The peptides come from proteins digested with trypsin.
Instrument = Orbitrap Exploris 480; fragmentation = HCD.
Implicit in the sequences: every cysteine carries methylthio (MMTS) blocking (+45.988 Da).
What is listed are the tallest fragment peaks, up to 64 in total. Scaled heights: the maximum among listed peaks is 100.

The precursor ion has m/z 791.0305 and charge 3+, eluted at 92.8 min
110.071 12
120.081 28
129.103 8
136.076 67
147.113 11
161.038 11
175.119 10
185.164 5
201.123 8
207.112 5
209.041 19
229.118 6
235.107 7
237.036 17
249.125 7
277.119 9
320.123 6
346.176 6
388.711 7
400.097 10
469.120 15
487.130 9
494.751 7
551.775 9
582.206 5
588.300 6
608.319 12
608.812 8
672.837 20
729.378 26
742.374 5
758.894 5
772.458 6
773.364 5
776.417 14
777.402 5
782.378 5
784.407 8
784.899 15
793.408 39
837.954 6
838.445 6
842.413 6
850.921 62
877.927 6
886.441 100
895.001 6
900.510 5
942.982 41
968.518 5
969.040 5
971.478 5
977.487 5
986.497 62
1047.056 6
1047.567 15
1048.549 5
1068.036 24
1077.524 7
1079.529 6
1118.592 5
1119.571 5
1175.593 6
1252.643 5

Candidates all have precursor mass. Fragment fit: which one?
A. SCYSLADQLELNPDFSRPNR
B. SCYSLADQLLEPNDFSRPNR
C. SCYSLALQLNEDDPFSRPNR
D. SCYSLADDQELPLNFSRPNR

A, peptide SCYSLADQLELNPDFSRPNR. Compare the matched b and y ions: 17 for A, 15 for B, 12 for C and 12 for D.

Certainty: secure, 99%
Peak annotations:
886.441: y15^2+
136.076: Imm-Y
986.497: y17^2+
850.921: y14^2+
942.982: y16^2+
793.408: y13^2+
120.081: Imm-F
729.378: y12^2+
1068.036: y18^2+
672.837: y11^2+
209.041: a2
237.036: b2
469.120: b4-18
784.899: y13-17^2+
776.417: y6
608.319: y10^2+
400.097: b3
175.119: y1
551.775: y9^2+
487.130: b4
201.123: internal SL
784.407: y13-18^2+
494.751: y8^2+
235.107: internal FS
388.711: y6^2+
842.413: y14-17^2+
877.927: y15-17^2+
971.478: y8-17
207.112: internal FS-28
977.487: y17-18^2+
582.206: b5-18